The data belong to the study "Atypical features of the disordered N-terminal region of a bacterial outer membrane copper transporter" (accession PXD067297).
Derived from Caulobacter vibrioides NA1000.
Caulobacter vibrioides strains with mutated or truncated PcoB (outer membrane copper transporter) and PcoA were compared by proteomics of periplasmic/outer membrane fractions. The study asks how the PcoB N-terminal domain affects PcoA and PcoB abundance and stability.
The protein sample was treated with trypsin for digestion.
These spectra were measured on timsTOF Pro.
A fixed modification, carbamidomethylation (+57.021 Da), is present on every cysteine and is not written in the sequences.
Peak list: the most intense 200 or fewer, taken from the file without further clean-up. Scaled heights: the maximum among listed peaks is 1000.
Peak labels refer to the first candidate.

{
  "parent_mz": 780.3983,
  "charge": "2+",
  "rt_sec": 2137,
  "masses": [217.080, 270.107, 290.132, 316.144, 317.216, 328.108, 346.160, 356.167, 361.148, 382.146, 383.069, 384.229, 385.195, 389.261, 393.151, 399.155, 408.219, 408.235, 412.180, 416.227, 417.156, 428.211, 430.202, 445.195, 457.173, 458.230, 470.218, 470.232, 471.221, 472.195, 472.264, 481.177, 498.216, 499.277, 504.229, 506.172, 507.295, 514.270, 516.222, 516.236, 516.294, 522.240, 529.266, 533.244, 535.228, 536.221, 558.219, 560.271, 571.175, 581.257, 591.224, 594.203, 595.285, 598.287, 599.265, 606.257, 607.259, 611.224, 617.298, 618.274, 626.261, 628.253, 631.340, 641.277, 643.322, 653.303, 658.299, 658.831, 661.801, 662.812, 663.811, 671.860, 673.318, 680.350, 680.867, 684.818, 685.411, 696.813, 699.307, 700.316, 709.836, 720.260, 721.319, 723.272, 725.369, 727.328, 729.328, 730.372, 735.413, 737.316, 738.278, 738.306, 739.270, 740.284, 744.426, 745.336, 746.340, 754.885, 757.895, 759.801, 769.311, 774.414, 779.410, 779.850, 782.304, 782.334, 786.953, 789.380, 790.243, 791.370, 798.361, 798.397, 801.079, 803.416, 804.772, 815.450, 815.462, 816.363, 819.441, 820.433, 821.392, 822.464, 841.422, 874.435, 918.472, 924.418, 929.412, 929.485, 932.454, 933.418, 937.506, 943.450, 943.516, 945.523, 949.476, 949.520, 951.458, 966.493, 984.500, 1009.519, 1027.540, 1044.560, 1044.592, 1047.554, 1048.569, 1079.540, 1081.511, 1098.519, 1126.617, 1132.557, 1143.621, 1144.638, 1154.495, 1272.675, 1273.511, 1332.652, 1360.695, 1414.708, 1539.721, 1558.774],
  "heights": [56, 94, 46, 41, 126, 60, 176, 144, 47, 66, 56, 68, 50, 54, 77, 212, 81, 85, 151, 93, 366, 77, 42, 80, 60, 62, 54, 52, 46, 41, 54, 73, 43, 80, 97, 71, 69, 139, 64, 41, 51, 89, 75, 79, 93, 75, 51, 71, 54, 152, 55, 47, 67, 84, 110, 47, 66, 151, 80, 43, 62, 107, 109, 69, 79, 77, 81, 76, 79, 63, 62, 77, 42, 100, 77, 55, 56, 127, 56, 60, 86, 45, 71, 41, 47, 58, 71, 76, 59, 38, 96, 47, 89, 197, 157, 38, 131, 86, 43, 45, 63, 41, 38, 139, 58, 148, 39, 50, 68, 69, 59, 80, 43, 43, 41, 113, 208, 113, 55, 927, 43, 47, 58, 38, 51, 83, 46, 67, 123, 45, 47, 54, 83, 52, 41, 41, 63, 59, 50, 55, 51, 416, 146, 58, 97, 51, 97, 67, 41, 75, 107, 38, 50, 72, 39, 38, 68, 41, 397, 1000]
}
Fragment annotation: b3-H2O+ (270.107), y3+ (317.216), b4-H2O+ (399.155), y8++ (408.235), b4+ (417.156), internal QALD (428.211), y9++ (472.264), b5-H2O+ (498.216), y5-NH3+ (499.277), y10-NH3++ (514.270), b5+ (516.222), b6-H2O+ (599.265), y6+ (631.340), y13++ (680.350), b7-H2O+ (727.328), y7+ (744.426), b7+ (745.336), b8-H2O+ (798.361), y8+ (815.462), b8+ (816.363), y9+ (943.516), y10-NH3+ (1027.540), y10+ (1044.560), y11-NH3+ (1126.617), y11+ (1143.621), y12+ (1272.675)
Interpretation: EASEVTQALDQAGIK
Confidence: 0.99
Mods: none; Elemental formula: C65H110N18O26; Calculated mass: 1558.7839 Da; Precursor error: -1.2 ppm; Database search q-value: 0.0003; Residues whose order the peaks leave open: E1-A2, D10-A12, G13-K15